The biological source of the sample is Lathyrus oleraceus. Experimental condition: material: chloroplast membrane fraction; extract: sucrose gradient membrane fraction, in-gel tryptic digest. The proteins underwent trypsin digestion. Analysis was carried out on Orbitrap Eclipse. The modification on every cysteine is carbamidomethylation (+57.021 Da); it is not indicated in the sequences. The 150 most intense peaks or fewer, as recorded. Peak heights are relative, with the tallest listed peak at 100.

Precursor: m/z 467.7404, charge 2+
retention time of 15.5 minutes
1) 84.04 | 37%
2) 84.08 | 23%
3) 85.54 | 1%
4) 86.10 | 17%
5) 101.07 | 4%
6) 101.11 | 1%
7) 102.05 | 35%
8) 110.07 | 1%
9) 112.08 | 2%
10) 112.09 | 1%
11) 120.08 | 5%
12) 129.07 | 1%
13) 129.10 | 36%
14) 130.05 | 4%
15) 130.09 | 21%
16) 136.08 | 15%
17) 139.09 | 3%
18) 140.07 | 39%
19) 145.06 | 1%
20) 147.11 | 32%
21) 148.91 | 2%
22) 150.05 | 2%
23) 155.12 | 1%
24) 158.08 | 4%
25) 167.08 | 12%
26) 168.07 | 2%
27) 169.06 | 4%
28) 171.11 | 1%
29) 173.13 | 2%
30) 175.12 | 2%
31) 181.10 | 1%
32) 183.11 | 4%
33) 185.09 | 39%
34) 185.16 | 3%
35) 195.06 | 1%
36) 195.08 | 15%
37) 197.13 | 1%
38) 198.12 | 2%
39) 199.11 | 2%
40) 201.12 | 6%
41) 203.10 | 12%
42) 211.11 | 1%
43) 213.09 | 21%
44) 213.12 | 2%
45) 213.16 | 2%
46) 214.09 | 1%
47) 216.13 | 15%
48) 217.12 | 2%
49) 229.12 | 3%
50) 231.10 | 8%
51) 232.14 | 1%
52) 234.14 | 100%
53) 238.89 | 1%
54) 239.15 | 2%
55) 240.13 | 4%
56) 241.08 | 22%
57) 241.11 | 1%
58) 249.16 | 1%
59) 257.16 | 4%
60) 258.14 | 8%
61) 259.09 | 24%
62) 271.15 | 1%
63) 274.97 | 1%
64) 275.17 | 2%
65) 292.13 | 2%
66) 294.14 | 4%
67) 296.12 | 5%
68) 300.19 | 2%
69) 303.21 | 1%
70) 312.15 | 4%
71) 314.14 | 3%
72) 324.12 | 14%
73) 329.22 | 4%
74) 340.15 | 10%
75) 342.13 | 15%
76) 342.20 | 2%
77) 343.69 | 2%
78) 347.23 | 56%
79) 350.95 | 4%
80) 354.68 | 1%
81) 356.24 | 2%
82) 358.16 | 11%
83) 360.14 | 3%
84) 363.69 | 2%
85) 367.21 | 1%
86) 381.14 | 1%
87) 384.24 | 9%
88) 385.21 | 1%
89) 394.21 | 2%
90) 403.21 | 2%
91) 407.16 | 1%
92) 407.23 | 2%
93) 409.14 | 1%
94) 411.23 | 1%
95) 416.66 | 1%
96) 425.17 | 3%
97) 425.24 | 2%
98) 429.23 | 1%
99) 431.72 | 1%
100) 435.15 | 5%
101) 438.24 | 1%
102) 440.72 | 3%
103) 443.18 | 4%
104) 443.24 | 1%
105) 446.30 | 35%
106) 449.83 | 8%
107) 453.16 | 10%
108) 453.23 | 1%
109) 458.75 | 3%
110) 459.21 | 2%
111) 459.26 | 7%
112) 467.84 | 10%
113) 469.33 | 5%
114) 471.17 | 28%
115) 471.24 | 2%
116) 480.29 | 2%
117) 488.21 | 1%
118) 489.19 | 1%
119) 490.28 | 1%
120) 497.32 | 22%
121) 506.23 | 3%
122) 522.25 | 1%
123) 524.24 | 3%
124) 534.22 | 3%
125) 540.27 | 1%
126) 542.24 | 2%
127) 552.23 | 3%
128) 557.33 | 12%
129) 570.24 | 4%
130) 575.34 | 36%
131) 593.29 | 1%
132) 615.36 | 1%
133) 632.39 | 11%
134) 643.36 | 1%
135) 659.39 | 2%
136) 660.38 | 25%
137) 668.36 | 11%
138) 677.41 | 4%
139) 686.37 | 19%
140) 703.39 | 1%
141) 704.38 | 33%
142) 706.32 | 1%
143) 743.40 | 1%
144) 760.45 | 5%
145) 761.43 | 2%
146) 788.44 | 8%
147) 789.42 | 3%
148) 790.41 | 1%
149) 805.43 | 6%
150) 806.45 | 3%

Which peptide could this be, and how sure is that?
- ETEEVISK (confidence 99%)

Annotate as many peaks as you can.
84.04: Imm-E-H2O, 84.08: Imm-K-NH3, 86.10: Imm-L/I, 101.11: Imm-K, 102.05: a1, 129.10: y1-H2O, 130.09: y1-NH3, 147.11: y1, 173.13: internal IS-CO, 183.11: internal IS-H2O, 185.16: internal VI-CO, 201.12: internal IS, 203.10: a2, 211.11: internal EV-H2O, 213.09: b2-H2O, 213.16: internal VI, 214.09: b2-H2O isotope, 216.13: y2-H2O, 217.12: y2-NH3, 229.12: internal EV, 231.10: b2, 234.14: y2, 241.08: internal EE-H2O, 259.09: internal EE, 300.19: internal VIS, 329.22: y3-H2O, 340.15: internal EEV-H2O, 342.13: b3-H2O, 342.20: internal EVI, 343.69: y6-H2O++, 347.23: y3, 358.16: internal EEV, 360.14: b3, 394.21: y7-H2O++, 429.23: internal EVIS, 446.30: y4, 459.21: internal TEEV, 471.17: b4-H2O, 471.24: internal EEVI, 489.19: b4, 557.33: y5-H2O, 570.24: b5-H2O, 575.34: y5, 686.37: y6-H2O, 704.38: y6, 805.43: y7
Another precursor seems to contribute: RNILYQK (2+), giving 271.15: b2, 275.17: y2, 384.24: b3, 438.24: y3, 497.32: b4, 660.38: b5, 788.44: b6